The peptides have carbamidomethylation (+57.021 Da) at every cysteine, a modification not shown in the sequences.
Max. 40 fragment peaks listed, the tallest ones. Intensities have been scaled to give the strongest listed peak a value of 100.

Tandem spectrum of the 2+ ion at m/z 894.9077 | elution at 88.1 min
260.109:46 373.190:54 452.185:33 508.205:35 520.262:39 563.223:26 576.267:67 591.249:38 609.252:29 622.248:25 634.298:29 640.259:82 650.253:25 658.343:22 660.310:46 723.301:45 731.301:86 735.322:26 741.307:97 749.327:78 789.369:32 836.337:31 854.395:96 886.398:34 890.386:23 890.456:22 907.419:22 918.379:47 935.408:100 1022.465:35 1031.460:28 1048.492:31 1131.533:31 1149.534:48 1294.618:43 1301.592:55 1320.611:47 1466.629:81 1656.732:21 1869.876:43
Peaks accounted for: 452.185 y4; 640.259 y6 +ST; 741.307 y7 +T; 854.395 y8 +L; 260.109 b2 +VC; 373.190 b3 +I; 520.262 b4 +F; 634.298 b5 +N; 749.327 b6 +D; 935.408 b7 +W; 1048.492 b8 +L; 1149.534 b9 +T; 1656.732 b14; 622.248 y6-H2O; 723.301 y7-H2O; 1022.465 y9-H2O; 918.379 b7-NH3; 1031.460 b8-NH3; 1131.533 b9-H2O; 1320.611 b11-NH3; 1466.629 b12-H2O; 886.398 parent-NH3++; 563.223 internal FNDW
First choice: VCIFNDWLTSTM[+15.9949]ATN, probable, 90%
Elemental formula: C77H117N19O26S2 | Error: +8.4 ppm | Explained intensity: 64% | Bonds covered: 10 of 14 | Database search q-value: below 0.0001 | Source protein: trypsin (LOC115177362, A0A674D852) | Measured neutral mass: 1787.801 Da | Order not shown by the fragments: V1-C2, S10-T11, M12-T14

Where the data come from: Cleaved with trypsin. The mass spectrometer was timsTOF Pro.